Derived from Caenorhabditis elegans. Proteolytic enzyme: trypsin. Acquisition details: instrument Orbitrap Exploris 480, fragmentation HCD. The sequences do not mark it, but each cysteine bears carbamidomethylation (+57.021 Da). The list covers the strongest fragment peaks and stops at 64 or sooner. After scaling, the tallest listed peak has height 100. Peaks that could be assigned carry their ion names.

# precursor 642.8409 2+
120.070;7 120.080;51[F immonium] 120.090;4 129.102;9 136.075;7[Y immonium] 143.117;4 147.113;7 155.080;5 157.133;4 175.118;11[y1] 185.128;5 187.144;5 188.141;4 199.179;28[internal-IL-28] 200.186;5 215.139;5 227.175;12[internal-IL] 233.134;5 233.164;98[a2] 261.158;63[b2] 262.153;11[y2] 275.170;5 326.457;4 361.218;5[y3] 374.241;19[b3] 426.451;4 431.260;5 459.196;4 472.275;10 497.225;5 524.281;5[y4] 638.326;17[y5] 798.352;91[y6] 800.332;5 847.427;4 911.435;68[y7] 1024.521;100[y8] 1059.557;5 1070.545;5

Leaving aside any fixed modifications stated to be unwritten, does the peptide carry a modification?
No, there is none to report.

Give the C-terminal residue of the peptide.
The residue is arginine (R).

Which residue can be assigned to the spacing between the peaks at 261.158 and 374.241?
The distance between the peaks is 113.083, which fits the residue mass of leucine or isoleucine (L/I), 113.084.

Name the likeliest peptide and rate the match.
FILICNYVSR [0.99]